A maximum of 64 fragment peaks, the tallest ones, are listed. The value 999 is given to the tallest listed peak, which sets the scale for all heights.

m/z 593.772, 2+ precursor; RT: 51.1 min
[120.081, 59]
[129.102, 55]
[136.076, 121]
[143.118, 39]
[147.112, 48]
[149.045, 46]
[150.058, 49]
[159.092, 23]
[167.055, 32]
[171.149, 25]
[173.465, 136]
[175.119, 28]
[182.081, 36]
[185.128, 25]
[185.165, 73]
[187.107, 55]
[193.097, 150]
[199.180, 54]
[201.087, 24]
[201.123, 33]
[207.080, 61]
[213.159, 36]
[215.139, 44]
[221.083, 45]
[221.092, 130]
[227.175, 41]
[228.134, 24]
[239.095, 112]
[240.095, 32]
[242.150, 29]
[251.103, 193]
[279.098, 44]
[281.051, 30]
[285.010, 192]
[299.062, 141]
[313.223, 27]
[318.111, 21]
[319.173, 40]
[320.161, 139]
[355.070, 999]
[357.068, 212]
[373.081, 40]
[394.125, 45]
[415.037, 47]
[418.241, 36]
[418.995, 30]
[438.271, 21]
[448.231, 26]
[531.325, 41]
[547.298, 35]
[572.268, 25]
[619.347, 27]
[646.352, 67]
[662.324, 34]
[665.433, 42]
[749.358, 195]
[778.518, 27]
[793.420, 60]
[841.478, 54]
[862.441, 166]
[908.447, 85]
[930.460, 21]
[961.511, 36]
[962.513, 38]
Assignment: DYDFDLVSGR, 98%
Share of listed intensity explained: 17%
Cleavages seen: 7 of 9
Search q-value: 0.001
Order not fixed by the main ion series: D1-Y2, S8-G9
Fragment matches:
[120.081, 59] "imm(F)"
[129.102, 55] "none"
[136.076, 121] "imm(Y)"
[143.118, 39] "none"
[147.112, 48] "none"
[149.045, 46] "none"
[150.058, 49] "none"
[159.092, 23] "none"
[167.055, 32] "none"
[171.149, 25] "none"
[173.465, 136] "none"
[175.119, 28] "y1"
[182.081, 36] "none"
[185.128, 25] "none"
[185.165, 73] "none"
[187.107, 55] "none"
[193.097, 150] "none"
[199.180, 54] "none"
[201.087, 24] "none"
[201.123, 33] "none"
[207.080, 61] "none"
[213.159, 36] "none"
[215.139, 44] "none"
[221.083, 45] "none"
[221.092, 130] "none"
[227.175, 41] "none"
[228.134, 24] "none"
[239.095, 112] "none"
[240.095, 32] "none"
[242.150, 29] "none"
[251.103, 193] "a2"
[279.098, 44] "b2"
[281.051, 30] "none"
[285.010, 192] "none"
[299.062, 141] "none"
[313.223, 27] "none"
[318.111, 21] "none"
[319.173, 40] "y3"
[320.161, 139] "none"
[355.070, 999] "none"
[357.068, 212] "none"
[373.081, 40] "none"
[394.125, 45] "b3"
[415.037, 47] "none"
[418.241, 36] "y4"
[418.995, 30] "none"
[438.271, 21] "none"
[448.231, 26] "none"
[531.325, 41] "y5"
[547.298, 35] "none"
[572.268, 25] "none"
[619.347, 27] "none"
[646.352, 67] "y6"
[662.324, 34] "none"
[665.433, 42] "none"
[749.358, 195] "none"
[778.518, 27] "none"
[793.420, 60] "y7"
[841.478, 54] "none"
[862.441, 166] "none"
[908.447, 85] "y8"
[930.460, 21] "none"
[961.511, 36] "none"
[962.513, 38] "none"

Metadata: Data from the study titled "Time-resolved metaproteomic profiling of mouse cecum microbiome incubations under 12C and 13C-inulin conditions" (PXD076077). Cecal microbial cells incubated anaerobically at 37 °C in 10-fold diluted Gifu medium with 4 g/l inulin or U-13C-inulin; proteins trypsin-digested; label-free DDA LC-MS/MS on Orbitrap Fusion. Digest: trypsin. Data were collected with HCD fragmentation on Orbitrap Fusion.